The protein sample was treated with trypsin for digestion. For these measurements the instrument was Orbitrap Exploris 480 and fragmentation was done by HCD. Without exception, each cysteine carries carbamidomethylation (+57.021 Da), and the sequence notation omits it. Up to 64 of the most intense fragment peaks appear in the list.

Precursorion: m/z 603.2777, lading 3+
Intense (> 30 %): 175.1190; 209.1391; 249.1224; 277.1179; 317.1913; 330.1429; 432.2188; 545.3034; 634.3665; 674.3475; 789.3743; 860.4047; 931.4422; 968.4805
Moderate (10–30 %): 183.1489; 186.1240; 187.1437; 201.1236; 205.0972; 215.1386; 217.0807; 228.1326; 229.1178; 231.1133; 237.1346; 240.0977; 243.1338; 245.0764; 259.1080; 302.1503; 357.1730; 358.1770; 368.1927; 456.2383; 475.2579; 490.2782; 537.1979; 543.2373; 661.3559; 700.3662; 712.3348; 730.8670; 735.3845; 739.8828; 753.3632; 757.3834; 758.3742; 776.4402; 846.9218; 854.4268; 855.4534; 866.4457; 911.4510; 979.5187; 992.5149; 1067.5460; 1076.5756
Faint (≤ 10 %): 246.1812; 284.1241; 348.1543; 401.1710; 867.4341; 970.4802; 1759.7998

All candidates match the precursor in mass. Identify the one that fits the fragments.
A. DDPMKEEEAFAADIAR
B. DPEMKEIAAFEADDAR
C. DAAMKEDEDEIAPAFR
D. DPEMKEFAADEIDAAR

D fits best. A count of matched b and y ions gives 3 for A, 1 for B, 2 for C and 8 for D.

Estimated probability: 98%
Annotation: 175.1190 y1, 317.1913 y3, 330.1429 EFA-H2O internal, 348.1543 EFA internal, 432.2188 y4, 545.3034 y5, 674.3475 y6, 789.3743 y7, 860.4047 y8, 931.4422 y9